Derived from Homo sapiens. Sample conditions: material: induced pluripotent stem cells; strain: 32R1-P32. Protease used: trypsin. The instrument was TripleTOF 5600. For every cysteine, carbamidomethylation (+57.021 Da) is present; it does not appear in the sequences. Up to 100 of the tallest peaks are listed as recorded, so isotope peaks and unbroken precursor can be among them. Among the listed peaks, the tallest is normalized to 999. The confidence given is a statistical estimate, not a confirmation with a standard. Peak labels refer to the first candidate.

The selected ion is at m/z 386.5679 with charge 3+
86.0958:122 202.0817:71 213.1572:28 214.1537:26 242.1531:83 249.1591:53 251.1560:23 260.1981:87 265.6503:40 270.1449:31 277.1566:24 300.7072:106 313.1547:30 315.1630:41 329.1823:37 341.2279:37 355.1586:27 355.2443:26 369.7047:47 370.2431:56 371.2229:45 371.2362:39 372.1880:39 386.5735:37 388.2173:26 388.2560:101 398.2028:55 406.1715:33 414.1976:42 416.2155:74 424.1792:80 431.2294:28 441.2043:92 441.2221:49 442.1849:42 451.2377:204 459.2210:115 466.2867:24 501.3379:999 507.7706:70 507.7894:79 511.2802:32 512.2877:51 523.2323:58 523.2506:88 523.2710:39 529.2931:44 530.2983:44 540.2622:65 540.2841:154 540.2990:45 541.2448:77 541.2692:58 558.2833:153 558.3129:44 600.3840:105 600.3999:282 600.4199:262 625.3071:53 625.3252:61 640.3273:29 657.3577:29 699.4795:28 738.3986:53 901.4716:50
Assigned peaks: 260.1981 = y2; 388.2560 = y3; 501.3379 = y4; 600.3999 = y5; 300.7072 = y5 2+; 699.4795 = y6; 202.0817 = b2; 315.1630 = b3; 372.1880 = b4; 459.2210 = b5; 558.2833 = b6; 657.3577 = b7; 370.2431 = y3-H2O; 371.2229 = y3-NH3; 355.1586 = b4-NH3; 441.2043 = b5-H2O; 442.1849 = b5-NH3; 540.2841 = b6-H2O; 640.3273 = b7-NH3; 86.0958 = immonium L/I
Top candidate: SNLGSVVLQLK [confident]
Calculated monoisotopic mass: 1156.6816 Da; Bond coverage: 8 of 10; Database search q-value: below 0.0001; Protein match: ATP-dependent RNA helicase DHX15 (DHX15, O43143); Residues: 505-515; Protein's organism: Homo sapiens; Observed mass: 1156.682 Da